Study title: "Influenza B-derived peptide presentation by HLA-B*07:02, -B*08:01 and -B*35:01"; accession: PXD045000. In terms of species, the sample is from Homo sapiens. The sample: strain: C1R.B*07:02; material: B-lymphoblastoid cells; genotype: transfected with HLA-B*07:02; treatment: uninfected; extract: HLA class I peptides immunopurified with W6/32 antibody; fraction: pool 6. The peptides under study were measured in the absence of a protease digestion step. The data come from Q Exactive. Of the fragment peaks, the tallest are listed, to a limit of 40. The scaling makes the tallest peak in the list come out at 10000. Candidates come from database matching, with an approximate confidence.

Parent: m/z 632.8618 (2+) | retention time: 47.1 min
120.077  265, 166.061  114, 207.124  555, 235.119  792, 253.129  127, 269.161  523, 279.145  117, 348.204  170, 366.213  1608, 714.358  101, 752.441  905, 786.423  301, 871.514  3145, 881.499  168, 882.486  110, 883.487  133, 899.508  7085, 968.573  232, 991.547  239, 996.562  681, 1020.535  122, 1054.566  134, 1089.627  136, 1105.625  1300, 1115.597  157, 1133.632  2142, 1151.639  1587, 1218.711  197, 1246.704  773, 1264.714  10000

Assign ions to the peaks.
269.16 -> y2 | 366.21 -> y3 | 714.36 -> y7 | 1151.64 -> y11 | 752.44 -> b8 | 899.51 -> b9 | 996.56 -> b10 | 1133.63 -> b11 | 348.20 -> y3-H2O | 881.50 -> b9-H2O | 882.49 -> b9-NH3 | 1115.60 -> b11-H2O | 871.51 -> a9 | 968.57 -> a10 | 1105.63 -> a11 | 1264.71 -> parent | 207.12 -> PH-CO internal | 235.12 -> PH internal

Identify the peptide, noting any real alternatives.
LPRALGSGFPHL, almost certain

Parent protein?
Leucine-rich repeat-containing protein 58 (LRRC58, Q96CX6), residues 59 to 70.

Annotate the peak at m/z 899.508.
m/z 899.508 is assigned as b9, that is, the first 9 residues (LPRALGSGF), charge 1+.